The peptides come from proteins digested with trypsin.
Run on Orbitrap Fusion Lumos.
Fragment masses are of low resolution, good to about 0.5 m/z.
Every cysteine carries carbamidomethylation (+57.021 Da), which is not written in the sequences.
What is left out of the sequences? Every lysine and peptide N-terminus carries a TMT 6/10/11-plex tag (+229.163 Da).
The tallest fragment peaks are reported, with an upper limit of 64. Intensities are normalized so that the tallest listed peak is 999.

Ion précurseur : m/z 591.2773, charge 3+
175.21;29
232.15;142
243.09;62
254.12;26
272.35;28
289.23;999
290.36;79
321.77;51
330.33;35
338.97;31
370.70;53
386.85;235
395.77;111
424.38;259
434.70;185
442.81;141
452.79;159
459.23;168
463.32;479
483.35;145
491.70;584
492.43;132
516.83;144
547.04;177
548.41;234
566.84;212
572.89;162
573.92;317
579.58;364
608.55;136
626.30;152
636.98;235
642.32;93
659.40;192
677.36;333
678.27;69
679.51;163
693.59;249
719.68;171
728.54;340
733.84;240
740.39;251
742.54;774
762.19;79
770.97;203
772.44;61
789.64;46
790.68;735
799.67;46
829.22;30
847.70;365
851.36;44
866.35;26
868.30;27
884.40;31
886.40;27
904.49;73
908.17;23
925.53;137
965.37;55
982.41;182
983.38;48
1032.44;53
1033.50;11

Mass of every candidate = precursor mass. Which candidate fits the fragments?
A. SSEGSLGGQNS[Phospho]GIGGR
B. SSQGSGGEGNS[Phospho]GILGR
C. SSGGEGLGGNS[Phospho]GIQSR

The answer is A, SSEGSLGGQNS[Phospho]GIGGR. Matched b and y ions by option: 20 for A, 8 for B and 2 for C.

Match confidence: secure, 99%
Fragment ions:
175.21 y(1)
232.15 y(2)
289.23 y(3)
459.23 y(5)
626.30 y(6)
740.39 y(7)
370.70 y(7)^2+
868.30 y(8)
434.70 y(8)^2+
925.53 y(9)
463.32 y(9)^2+
982.41 y(10)
491.70 y(10)^2+
548.41 y(11)^2+
728.54 y(15)^2+
677.36 b(5)
847.70 b(7)
904.49 b(8)
452.79 b(8)^2+
1032.44 b(9)
516.83 b(9)^2+
573.92 b(10)^2+
742.54 b(13)^2+
770.97 b(14)^2+
799.67 b(15)^2+
642.32 y(7)-H3PO4
321.77 y(7)-H3PO4^2+
851.36 y(8)-NH3
884.40 y(10)-H3PO4
442.81 y(10)-H3PO4^2+
679.51 y(15)-H3PO4^2+
659.40 b(5)-H2O
772.44 b(6)-H2O
608.55 b(11)-H3PO4^2+
636.98 b(12)-H3PO4^2+
693.59 b(13)-H3PO4^2+
790.68 b(6) or b(15)-H2O^2+
678.27 b(5) 13C
983.38 y(10) 13C
1033.50 b(9) 13C